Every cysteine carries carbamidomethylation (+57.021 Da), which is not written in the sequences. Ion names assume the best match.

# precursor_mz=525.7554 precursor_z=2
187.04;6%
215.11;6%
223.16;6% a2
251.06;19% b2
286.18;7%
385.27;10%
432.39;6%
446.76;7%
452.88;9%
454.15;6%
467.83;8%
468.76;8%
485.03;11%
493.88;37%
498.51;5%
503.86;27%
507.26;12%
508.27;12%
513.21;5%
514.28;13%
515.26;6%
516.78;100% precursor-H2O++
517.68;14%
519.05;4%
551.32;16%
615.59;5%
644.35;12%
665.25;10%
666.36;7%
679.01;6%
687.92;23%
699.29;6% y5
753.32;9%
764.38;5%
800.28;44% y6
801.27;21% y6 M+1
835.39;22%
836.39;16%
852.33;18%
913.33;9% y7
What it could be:
1. HLTTEM[Oxidation]FR (confidence 98%)
Modifications: oxidation on M6; Theoretical neutral mass: 1049.4964 Da; Bonds covered: 3 of 7; Taxon: Ceratopteris richardii; Order taken from the database: T4-R8

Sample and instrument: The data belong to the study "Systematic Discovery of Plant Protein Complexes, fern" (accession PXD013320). Species: Ceratopteris richardii. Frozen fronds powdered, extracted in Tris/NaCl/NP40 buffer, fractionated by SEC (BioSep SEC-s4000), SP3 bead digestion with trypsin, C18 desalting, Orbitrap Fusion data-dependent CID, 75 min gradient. Recorded for this sample: run type: fraction series; material: frond extract; extract: native extract, size exclusion chromatography. Enzyme: trypsin. Mass spectrometer: Orbitrap Fusion. Fragment m/z values are accurate only to about 0.5.